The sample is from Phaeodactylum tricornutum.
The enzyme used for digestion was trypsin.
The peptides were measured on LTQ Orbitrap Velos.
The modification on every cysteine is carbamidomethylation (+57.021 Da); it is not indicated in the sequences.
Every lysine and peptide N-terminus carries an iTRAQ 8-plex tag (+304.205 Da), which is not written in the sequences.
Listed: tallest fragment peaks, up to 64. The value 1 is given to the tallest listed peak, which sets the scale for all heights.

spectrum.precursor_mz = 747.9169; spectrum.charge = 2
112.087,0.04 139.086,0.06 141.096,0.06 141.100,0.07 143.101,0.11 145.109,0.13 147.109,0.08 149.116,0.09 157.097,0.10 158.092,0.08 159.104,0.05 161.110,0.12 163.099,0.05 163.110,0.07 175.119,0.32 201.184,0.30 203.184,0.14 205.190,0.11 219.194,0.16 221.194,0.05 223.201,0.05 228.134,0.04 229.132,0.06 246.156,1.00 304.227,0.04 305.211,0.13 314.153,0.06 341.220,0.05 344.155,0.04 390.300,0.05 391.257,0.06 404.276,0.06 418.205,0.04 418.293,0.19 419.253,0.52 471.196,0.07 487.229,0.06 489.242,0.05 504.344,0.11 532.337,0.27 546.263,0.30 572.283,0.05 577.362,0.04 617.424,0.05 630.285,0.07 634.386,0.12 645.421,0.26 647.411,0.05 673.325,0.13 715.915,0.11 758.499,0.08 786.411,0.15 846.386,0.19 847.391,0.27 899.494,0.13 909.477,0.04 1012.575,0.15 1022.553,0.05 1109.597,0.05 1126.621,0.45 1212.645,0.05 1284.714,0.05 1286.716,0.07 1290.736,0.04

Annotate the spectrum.
175.119 → y1 +R
246.156 → y2 +A
418.205 → y4 +GN[+0.9840]
489.242 → y5 +A
419.253 → b1 +N
532.337 → b2 +L
645.421 → b3 +L
758.499 → b4 +I
158.092 → y1-NH3
229.132 → y2-NH3
344.155 → y3-NH3
673.325 → y7-CH4SO
786.411 → y8-CH4SO
899.494 → y9-CH4SO
1012.575 → y10-CH4SO
391.257 → a1
504.344 → a2
617.424 → a3
715.915 → precursor-CH4SO^2+
112.087 → imm(R-NH3)
305.211 → tag ion

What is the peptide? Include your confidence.
NLLITM[+15.9949]AGN[+0.9840]AR
Chance of being right: 99%

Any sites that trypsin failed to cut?
Missed cleavages: none.

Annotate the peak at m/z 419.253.
m/z 419.253 corresponds to b1, i.e. the first residue (N), charge 1+.